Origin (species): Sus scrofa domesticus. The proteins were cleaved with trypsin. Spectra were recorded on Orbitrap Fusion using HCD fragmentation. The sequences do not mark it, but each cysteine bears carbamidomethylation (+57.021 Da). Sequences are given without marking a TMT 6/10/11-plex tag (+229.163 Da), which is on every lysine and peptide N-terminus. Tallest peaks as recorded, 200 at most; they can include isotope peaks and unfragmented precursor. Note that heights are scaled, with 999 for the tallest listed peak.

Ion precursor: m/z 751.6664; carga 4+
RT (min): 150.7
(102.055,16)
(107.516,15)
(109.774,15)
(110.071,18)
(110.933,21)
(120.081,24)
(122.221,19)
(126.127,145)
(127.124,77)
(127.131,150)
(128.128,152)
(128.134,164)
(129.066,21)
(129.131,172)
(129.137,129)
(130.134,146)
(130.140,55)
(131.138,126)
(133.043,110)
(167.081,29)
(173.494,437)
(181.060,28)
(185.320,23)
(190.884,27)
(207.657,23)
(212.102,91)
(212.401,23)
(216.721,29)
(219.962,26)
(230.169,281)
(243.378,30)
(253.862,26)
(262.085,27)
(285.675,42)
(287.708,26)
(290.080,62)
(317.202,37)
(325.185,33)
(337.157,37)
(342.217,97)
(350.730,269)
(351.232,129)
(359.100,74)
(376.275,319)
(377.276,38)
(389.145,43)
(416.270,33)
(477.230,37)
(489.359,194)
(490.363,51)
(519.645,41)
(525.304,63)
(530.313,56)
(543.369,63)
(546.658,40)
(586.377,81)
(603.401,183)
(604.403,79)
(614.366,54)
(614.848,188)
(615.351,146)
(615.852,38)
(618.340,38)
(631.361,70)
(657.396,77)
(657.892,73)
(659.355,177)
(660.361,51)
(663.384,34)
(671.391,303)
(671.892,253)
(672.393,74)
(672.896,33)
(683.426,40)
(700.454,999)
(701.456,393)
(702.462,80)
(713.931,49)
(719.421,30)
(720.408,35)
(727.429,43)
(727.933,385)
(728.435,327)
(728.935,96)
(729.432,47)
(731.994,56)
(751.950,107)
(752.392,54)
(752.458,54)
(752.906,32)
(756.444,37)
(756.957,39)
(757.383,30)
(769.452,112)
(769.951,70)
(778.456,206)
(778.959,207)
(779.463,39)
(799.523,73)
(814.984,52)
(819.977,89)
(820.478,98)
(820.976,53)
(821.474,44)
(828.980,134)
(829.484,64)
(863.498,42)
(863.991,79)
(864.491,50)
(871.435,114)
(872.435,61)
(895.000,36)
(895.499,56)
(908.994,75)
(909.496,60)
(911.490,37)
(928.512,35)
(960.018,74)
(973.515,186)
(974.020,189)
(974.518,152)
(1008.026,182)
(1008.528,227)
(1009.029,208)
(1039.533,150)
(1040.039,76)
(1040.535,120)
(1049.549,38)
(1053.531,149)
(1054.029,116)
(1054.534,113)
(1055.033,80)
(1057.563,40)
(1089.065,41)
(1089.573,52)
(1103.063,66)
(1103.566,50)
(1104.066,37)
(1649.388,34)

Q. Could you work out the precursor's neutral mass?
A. The value is 3002.636 Da, the product of (m/z − 1.00728) and 4.

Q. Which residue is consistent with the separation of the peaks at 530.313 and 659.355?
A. A gap of 129.042 fits glutamate (E), residue mass 129.043.

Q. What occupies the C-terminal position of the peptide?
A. Lysine (K).

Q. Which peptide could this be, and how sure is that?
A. {"SVNEPDKLLTTCECVVPNLK": "high"}

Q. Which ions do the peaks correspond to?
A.
mz,ion
102.055,immonium E
126.127,reporter ion
127.124,reporter ion
127.131,reporter ion
128.128,reporter ion
128.134,reporter ion
129.131,reporter ion
129.137,reporter ion
130.134,reporter ion
130.140,reporter ion
131.138,reporter ion
133.043,immonium C(cam)
212.102,int PN
230.169,intact tag
262.085,int TC
290.080,int CE
317.202,b1
325.185,int PNL
342.217,y4-NH3 2+
350.730,y4 2+
351.232,y4 2+ isotope
376.275,y1
377.276,y1 isotope
389.145,int ECV
416.270,b2
489.359,y2
490.363,y2 isotope
530.313,b3
586.377,y3-NH3
603.401,y3
604.403,y3 isotope
614.848,b7 2+
615.351,b7 2+ isotope
615.852,b7 2+ 2nd isotope
631.361,a4
659.355,b4
660.361,b4 isotope
671.391,b8 2+
671.892,b8 2+ isotope
672.393,b8 2+ 2nd isotope
672.896,b8 2+ 3rd isotope
683.426,y4-NH3
700.454,y4
701.456,y4 isotope
702.462,y4 2nd isotope
719.421,b9-NH3 2+
727.933,b9 2+
728.435,b9 2+ isotope
728.935,b9 2+ 2nd isotope
729.432,b9 2+ 3rd isotope
769.452,b10-H2O 2+
769.951,b10-H2O 2+ isotope
778.456,b10 2+
778.959,b10 2+ isotope
779.463,b10 2+ 2nd isotope
799.523,y5
819.977,b11-H2O 2+
820.478,b11-H2O 2+ isotope
820.976,b11-H2O 2+ 2nd isotope
821.474,b11-H2O 2+ 3rd isotope
828.980,b11 2+
829.484,b11 2+ isotope
871.435,b6
872.435,b6 isotope
908.994,b12 2+
909.496,b12 2+ isotope
973.515,b13 2+
974.020,b13 2+ isotope
974.518,b13 2+ 2nd isotope
1053.531,b14 2+
1054.029,b14 2+ isotope
1054.534,b14 2+ 2nd isotope
1055.033,b14 2+ 3rd isotope
1103.063,b15 2+
1103.566,b15 2+ isotope
1104.066,b15 2+ 2nd isotope

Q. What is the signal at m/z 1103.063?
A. m/z 1103.063 is b15 2+: the first 15 residues (SVNEPDKLLTTCECV), charge 2+.

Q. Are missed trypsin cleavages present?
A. Yes: after K7 (1 in all).